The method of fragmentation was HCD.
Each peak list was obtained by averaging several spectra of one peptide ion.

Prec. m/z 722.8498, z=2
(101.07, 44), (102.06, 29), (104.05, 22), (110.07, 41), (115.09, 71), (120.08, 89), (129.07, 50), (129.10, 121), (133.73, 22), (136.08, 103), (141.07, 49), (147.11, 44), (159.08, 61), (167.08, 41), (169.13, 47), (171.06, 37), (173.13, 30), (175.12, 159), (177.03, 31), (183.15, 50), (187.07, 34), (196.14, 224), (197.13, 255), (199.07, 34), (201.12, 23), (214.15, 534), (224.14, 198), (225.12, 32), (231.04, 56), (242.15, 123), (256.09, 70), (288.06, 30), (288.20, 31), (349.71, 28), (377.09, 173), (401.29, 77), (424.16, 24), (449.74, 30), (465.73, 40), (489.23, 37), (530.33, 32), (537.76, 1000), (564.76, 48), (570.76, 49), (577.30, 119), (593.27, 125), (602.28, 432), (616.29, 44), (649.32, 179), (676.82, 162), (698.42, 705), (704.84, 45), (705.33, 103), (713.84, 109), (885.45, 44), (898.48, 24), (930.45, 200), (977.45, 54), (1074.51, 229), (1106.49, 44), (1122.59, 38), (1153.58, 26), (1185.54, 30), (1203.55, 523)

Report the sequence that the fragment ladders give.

Taking the precursor at m/z 722.8498 with its charge of 2+, we get a neutral mass of 1443.685 Da.

From a start of water plus a proton (19.018), the y ions read from the C-terminal end:
y1 175.12: +156.10 = R
y2 288.20: +113.08 = L/I
y3 401.29: +113.09 = L/I
y4 530.33: +129.04 = E
y6 698.42: +168.09 = a gap, perhaps A + P
y7 1106.49: +408.07 = C(+305.07)
y8 1203.55: +97.06 = P
Last y -> MH+ (whole peptide): 241.14 = a gap, perhaps L/I + Q

From these steps alone: (241.14 Da)PC(+305.07)(168.09 Da)ELLR. L is written for L/I.

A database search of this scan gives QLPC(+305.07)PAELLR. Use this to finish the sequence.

The gap of 241.14 is QL, calculated 241.143.
The gap of 168.09 is PA, calculated 168.090.
The peptide's calculated mass is 1443.685 Da.

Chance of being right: 0.99
Matched peaks: a1 at 101.07, imm(E) at 102.06, y1 at 175.12, a2 at 214.15, b2-H2O at 224.14, b2-NH3 at 225.12, b2 at 242.15, y2 at 288.20, y6^2 at 349.71, y3 at 401.29, y4 at 530.33, y8-H2O^2 at 593.27, y8^2 at 602.28, y6 at 698.42, precursor-H2O^2 at 713.84, y7 at 1106.49, y8-H2O at 1185.54, y8 at 1203.55